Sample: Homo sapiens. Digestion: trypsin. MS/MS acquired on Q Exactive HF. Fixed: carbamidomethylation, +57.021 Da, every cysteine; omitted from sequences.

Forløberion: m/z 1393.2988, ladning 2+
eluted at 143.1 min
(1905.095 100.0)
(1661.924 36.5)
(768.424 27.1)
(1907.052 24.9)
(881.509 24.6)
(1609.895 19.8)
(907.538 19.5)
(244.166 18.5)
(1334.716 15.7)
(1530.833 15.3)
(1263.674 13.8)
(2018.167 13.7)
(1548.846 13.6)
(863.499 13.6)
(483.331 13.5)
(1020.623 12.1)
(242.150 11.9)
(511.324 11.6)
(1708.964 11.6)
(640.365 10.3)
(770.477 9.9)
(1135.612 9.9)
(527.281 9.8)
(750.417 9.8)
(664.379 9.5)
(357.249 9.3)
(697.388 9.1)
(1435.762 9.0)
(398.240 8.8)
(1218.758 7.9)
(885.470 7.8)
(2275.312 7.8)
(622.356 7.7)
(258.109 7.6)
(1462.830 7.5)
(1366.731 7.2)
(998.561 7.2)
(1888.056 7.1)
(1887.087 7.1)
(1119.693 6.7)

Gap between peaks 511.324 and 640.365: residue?
The gap comes to 129.041. The residue that fits is glutamate (E), residue mass 129.043.

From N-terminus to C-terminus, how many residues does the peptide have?
26 residues.

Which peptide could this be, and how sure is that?
  ALGLGVEQLPVVFEDVVLHQATILPK: 99%

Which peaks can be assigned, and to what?
244.166 -> y2 | 357.249 -> y3 | 770.477 -> y7 | 907.538 -> y8 | 1020.623 -> y9 | 1119.693 -> y10 | 1218.758 -> y11 | 1462.830 -> y13 | 1609.895 -> y14 | 1708.964 -> y15 | 1905.095 -> y17 | 2018.167 -> y18 | 242.150 -> b3 | 511.324 -> b6 | 640.365 -> b7 | 768.424 -> b8 | 881.509 -> b9 | 1887.087 -> y17-H2O | 1888.056 -> y17-NH3 | 622.356 -> b7-H2O | 750.417 -> b8-H2O | 863.499 -> b9-H2O | 483.331 -> a6 | 258.109 -> EQ internal

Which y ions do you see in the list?
y2, y3, y7, y8, y9, y10, y11, y13, y14, y15, y17 and y18.

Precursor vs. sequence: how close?
The calculated value is m/z 1393.2968, and the resulting error is +1.5 ppm.